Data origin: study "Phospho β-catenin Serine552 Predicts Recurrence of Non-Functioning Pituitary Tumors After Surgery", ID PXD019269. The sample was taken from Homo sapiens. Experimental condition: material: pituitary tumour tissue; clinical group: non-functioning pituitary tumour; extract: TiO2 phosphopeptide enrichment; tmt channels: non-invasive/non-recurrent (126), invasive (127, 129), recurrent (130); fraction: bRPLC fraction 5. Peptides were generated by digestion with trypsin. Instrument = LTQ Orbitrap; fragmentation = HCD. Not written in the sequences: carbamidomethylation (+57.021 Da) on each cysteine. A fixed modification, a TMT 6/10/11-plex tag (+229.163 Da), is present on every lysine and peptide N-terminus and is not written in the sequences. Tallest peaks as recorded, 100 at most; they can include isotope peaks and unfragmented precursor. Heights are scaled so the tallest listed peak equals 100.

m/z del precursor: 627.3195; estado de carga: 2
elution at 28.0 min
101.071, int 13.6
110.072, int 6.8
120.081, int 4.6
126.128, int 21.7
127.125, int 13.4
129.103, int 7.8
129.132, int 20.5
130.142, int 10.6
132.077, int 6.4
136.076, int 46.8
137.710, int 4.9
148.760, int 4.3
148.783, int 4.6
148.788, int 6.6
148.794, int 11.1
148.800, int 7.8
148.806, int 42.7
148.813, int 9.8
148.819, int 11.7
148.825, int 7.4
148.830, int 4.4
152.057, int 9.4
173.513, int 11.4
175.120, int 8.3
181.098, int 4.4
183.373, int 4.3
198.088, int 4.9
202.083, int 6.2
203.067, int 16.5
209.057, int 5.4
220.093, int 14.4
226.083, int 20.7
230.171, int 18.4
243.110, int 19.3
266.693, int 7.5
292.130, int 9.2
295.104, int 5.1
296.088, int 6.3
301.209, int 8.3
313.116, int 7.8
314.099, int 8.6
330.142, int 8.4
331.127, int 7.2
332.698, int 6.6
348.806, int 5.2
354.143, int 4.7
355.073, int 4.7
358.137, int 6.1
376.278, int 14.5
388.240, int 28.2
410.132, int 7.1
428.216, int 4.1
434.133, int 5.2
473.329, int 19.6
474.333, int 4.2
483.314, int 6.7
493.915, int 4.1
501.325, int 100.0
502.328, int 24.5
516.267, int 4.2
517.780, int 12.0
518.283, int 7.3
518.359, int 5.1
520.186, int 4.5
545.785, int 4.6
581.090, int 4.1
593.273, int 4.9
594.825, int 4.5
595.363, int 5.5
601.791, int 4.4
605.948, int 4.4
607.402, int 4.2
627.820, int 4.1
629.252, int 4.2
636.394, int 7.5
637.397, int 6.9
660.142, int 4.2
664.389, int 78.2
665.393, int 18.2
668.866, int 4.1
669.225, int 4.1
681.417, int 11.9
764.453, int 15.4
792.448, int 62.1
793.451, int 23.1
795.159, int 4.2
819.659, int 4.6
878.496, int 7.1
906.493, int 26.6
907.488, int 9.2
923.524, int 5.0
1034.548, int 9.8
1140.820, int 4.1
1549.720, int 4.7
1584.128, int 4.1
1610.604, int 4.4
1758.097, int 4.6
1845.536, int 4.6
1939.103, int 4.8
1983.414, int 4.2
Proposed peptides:
1. ASIYQNQNS	99%
Modified residues: only the fixed ones; Molecular formula: C50[13C]4H85N14[15N]O19; Theoretical neutral mass: 1252.6251 Da; Matched intensity: 58%; Bonds covered: 7 of 8; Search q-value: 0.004; Organism: Homo sapiens; Neutral mass: 1252.624 Da; Cleavage: one end was not made by the enzyme
Identified fragments: 101.071 imm(Q), 126.128 reporter, 127.125 reporter, 129.132 reporter, 130.142 reporter, 136.076 imm(Y), 202.083 y2-18, 203.067 y2-17, 220.093 y2, 230.171 cleaved tag, 243.110 internal-QN, 292.130 internal-YQ, 301.209 b1, 330.142 y3-18, 331.127 y3-17, 388.240 b2, 473.329 a3, 474.333 a3 13C, 483.314 b3-18, 501.325 b3, 502.328 b3 13C, 636.394 a4, 664.389 b4, 665.393 b4 13C, 764.453 a5, 792.448 b5, 793.451 b5 13C, 878.496 a6, 906.493 b6, 1034.548 b7